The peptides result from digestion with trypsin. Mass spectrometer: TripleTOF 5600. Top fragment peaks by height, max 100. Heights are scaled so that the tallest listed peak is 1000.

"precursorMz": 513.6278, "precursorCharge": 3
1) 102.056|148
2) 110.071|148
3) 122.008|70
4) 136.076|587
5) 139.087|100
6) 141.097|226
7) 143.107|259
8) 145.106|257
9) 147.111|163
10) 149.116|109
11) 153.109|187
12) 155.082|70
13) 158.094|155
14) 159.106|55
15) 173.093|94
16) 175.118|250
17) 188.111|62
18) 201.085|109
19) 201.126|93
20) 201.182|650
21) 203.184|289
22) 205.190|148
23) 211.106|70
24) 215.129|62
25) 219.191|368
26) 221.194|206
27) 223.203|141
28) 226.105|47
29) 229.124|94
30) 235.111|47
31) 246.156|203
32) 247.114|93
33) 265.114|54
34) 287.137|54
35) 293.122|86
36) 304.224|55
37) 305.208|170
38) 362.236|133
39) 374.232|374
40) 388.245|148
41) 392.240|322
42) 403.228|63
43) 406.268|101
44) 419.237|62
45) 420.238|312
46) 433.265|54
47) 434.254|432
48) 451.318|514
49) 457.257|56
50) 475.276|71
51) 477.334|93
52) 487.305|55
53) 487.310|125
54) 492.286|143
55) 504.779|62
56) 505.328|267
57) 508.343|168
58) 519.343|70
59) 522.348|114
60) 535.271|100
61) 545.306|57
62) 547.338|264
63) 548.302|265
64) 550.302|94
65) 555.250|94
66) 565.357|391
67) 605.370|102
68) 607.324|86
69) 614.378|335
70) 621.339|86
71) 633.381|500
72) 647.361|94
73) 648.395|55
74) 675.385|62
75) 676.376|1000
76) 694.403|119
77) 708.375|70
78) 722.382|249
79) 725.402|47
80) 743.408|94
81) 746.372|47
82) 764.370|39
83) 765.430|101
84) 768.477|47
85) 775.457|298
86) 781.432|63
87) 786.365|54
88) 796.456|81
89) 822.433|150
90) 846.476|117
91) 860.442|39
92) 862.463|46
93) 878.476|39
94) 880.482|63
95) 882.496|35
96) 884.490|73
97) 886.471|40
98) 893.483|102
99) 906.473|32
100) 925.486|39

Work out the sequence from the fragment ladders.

With m/z 513.6278 and charge 3+, the precursor has a neutral mass of 1537.862 Da.

For the y series, read from the C-terminus and start from water plus a proton (19.018):
y1 451.318: +432.300 = K(+304.21)
y2 614.378: +163.060 = Y
y3 743.408: +129.030 = E
y4 906.473: +163.065 = Y
What is left from the last y ion to MH+: 632.40 = an unresolved gap

Beginning at a proton (1.007), read the b ions from the N-terminus:
b1 392.240: +391.233 = S with the terminal +304.21
b2 505.328: +113.088 = L/I
b3 633.381: +128.053 = Q
b4 796.456: +163.075 = Y
b5 925.486: +129.030 = E
Taking water and the last b ion from MH+ leaves 595.37 = perhaps K(+304.21) + Y (order unknown)

Sequence matched: [iTRAQ8plex]-SLQYEYK[iTRAQ8plex] (theoretical mass 1537.860 Da). Caveat: nothing in these steps tells L from I.

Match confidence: 0.98
Annotated peaks: imm(Y) 136.08; intact tag 305.21; b1 392.24; y1 451.32; a2 477.33; b2-H2O 487.31; b2 505.33; y2 614.38; b3 633.38; y3-H2O 725.40; y3 743.41; b4 796.46; y4 906.47; b5 925.49